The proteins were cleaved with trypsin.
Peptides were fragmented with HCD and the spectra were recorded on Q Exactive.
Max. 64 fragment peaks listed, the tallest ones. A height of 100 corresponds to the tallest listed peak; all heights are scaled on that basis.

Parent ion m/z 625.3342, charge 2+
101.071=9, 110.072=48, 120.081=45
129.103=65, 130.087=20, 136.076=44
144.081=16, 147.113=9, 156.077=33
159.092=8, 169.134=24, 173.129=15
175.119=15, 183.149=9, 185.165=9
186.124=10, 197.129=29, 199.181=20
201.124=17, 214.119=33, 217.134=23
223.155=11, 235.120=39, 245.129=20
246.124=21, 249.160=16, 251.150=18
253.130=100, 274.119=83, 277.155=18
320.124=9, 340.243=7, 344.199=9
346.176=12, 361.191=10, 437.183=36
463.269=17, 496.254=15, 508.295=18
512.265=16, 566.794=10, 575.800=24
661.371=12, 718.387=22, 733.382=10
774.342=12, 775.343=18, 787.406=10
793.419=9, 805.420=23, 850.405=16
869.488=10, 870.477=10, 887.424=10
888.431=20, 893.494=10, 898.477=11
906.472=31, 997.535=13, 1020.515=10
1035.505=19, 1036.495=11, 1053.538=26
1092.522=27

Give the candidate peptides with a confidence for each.
VPFTSGPTPLPH
Probability: 0.99

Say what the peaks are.
  253.130 y2
  110.072 imm H
  120.081 imm F
  235.120 y2-H2O
  156.077 y1
  906.472 y9
  197.129 b2
  1053.538 y10
  575.800 y11++
  169.134 a2
  805.420 y8
  718.387 y7
  463.269 y4
  997.535 b10
  346.176 internal-PFT
  661.371 y6
  787.406 b8
  566.794 y11-H2O++
  344.199 b3

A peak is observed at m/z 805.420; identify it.
The peak at m/z 805.420 belongs to y8, i.e. the last 8 residues (SGPTPLPH), charge 1+.

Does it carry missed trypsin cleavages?
None.

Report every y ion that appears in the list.
y1, y2, y4, y6, y7, y8, y9, y10 and y11.